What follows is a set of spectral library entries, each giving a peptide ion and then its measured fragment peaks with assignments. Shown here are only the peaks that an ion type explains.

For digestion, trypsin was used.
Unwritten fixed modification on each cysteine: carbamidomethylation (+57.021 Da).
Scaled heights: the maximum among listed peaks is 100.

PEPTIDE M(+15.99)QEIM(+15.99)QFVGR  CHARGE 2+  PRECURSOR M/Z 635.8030
405.148 65 b3
478.284 11 y4
553.282 11 y9-H2O²⁺
606.339 39 y5
627.290 10 precursor-NH3²⁺
689.375 27 y6-CH4SO
753.377 82 y6
793.319 16 b6
802.462 10 y7-CH4SO
866.461 55 y7
931.510 23 y8-CH4SO
995.497 100 y8
1123.553 22 y9
Reliability: near certain, 99%

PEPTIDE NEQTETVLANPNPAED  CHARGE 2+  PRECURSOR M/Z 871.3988
372.151 14 b3
431.180 30 y4
473.202 16 b4
545.217 21 y5
642.274 73 y6
685.285 25 b6-H2O
703.281 39 b6
738.308 14 y7-H2O
756.315 79 y7
784.351 34 b7-H2O
802.356 21 b7
810.329 12 y8-NH3
827.354 26 y8
897.430 21 b8-H2O
915.433 100 b8
940.441 55 y9
969.455 23 b9-NH3
1100.525 30 b10
Reliability: near certain, 99%

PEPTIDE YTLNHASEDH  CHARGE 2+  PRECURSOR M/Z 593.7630
458.712 17 b8²⁺
492.248 15 b4
512.226 29 y9²⁺
558.217 70 y5
612.278 14 b5-NH3
695.270 100 y6
700.352 23 b6
809.318 95 y7
916.403 16 b8
922.408 39 y8
1013.431 25 b9-H2O
1031.453 18 b9
Reliability: near certain, 99%

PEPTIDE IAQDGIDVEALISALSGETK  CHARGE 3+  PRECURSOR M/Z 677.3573
313.190 8 b3
434.229 24 y4
503.254 11 y5-H2O
598.316 9 b6
634.347 44 y6
705.376 49 y7
713.351 26 b7
792.416 100 y8
812.423 8 b8
888.483 8 y9-NH3
905.494 88 y9
923.459 8 y18²⁺
1012.490 23 b10
1018.582 9 y10
1089.618 7 y11
1090.630 10 y11 13C
Reliability: near certain, 99%